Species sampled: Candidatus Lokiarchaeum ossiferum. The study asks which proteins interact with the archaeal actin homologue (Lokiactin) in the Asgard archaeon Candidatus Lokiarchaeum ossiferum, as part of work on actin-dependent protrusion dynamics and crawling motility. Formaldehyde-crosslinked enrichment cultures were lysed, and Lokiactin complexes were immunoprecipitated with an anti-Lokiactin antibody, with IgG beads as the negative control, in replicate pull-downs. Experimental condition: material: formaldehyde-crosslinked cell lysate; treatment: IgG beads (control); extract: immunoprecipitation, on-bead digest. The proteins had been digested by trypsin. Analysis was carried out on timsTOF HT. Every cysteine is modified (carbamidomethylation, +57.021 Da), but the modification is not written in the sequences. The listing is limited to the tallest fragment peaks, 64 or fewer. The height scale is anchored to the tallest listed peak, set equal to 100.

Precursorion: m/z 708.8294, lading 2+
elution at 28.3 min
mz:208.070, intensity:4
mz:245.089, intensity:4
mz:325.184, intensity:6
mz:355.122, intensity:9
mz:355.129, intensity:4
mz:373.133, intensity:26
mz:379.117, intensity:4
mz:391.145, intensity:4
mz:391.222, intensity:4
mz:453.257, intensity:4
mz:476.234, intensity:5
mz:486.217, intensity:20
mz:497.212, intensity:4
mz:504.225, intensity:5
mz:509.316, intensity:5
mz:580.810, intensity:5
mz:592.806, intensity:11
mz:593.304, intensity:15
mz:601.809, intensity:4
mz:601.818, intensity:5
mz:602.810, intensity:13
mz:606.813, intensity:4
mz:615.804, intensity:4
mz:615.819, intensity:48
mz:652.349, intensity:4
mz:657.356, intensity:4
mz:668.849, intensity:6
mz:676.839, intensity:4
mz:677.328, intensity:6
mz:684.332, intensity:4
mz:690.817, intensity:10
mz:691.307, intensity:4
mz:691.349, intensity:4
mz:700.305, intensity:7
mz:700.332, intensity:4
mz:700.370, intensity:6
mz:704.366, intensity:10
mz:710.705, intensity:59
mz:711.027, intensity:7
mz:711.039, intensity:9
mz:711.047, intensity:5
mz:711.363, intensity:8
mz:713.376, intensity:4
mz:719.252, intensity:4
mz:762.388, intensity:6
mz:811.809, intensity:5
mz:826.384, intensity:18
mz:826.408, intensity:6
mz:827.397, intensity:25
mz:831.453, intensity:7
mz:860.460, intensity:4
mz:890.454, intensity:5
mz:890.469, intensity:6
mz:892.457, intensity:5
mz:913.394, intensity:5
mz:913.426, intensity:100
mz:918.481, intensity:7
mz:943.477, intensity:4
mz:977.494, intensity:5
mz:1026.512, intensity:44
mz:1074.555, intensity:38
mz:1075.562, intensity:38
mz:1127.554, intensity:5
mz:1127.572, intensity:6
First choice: DSSTISSTNEFTK
Probability: 90%
Modified residues: none
Chemical formula: C58H93N15O26
Bonds covered: 4 of 12
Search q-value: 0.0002
Source protein: Uncharacterized protein (NEF87_004486, A0ABY6HXW5)
Location: 5440-5452
Taxon: Candidatus Lokiarchaeum
Observed mass: 1415.644 Da
Peak identities: 373.133: b4-H2O | 391.145: b4 | 476.234: a5 | 486.217: b5-H2O | 504.225: b5 | 700.305: precursor-NH3^2 | 826.384: y7 | 913.426: y8 | 1026.512: y9 | 1127.554: y10